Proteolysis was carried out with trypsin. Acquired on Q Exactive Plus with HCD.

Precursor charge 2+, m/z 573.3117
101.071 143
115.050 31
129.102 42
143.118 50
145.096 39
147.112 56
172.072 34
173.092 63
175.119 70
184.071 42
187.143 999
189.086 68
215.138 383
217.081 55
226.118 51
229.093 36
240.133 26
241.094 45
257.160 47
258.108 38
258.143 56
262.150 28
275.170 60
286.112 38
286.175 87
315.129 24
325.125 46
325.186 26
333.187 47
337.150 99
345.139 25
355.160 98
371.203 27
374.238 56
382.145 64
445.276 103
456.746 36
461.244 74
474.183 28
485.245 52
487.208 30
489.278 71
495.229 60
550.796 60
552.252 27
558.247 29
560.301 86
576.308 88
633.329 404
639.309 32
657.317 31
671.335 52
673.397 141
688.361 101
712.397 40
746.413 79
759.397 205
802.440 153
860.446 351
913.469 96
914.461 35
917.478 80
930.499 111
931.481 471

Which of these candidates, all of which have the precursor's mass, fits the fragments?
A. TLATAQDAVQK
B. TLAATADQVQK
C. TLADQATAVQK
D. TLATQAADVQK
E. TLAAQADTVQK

A. The number of matched b and y ions is 11 for A, 8 for B, 8 for C, 9 for D and 8 for E.

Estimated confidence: 0.99
Fragment matches: [(147.112, "y(1)+"), (275.170, "y(2)+"), (374.238, "y(3)+"), (445.276, "y(4)+"), (560.301, "y(5)+"), (688.361, "y(6)+"), (759.397, "y(7)+"), (860.446, "y(8)+"), (931.481, "y(9)+"), (215.138, "b(2)+"), (286.175, "b(3)+"), (129.102, "y(1)-H2O+"), (257.160, "y(2)-H2O+"), (258.143, "y(2)-NH3+"), (671.335, "y(6)-NH3+"), (913.469, "y(9)-H2O+"), (914.461, "y(9)-NH3+"), (187.143, "a(2)+"), (145.096, "int AT-CO"), (173.092, "int AT"), (315.129, "int AQD"), (101.071, "immonium Q")]